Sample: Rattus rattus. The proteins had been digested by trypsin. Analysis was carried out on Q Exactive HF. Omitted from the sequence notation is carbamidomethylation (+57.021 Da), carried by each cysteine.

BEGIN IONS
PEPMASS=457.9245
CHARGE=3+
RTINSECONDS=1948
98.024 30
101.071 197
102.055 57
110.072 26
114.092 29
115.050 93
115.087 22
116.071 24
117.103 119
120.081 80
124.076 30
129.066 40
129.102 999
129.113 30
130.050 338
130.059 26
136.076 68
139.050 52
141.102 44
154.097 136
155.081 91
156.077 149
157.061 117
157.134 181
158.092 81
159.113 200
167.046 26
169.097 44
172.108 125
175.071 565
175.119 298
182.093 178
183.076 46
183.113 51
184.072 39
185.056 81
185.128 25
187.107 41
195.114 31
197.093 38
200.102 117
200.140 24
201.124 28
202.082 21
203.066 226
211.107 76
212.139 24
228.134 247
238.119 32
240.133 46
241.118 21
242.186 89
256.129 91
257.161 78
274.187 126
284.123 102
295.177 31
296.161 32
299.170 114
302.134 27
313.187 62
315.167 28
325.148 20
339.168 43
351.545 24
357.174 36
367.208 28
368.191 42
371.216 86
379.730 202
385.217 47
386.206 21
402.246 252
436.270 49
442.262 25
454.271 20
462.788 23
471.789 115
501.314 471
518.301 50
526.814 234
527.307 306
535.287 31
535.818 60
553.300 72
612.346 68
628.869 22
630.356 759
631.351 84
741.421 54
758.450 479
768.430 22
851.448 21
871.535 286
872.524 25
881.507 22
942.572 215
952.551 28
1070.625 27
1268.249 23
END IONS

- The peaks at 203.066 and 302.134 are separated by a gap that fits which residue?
  The spacing of 99.068 matches valine (V), whose residue mass is 99.068.

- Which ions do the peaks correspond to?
  y1 at 175.119; y2 at 274.187; y3 at 402.246; y4 at 501.314; y5 at 630.356; y6 at 758.450; y6²⁺ at 379.730; y7 at 871.535; y7²⁺ at 436.270; y8 at 942.572; y8²⁺ at 471.789; y9 at 1070.625; y9²⁺ at 535.818; y11²⁺ at 628.869; b2 at 203.066; b3 at 302.134; y1-NH3 at 158.092; y2-NH3 at 257.161; y3-NH3 at 385.217; y5-H2O at 612.346; y6-NH3 at 741.421; y6-NH3²⁺ at 371.216; y8-H2O²⁺ at 462.788; y9-H2O²⁺ at 526.814; y9-NH3²⁺ at 527.307; b2-H2O at 185.056; b3-H2O at 284.123; a2 at 175.071; internal AL-CO at 157.134; internal SV-CO at 159.113; internal SV-H2O at 169.097; internal QA-CO at 172.108; internal AL at 185.128; internal SV at 187.107; internal QA at 200.102; internal VQ-CO at 200.140; internal VQ at 228.134; internal LK at 242.186; internal VQA at 299.170; internal QAL at 313.187; internal SVQ at 315.167; internal EVQ-H2O at 339.168; internal EVQ at 357.174; internal SVQA at 386.206; internal ALKE at 442.262; Q immonium at 101.071; E immonium at 102.055; R immonium at 129.113

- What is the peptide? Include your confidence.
  DSVQALKEVQVR (very strong, 99%)

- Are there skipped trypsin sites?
  The chain stayed uncut after K7, which makes 1.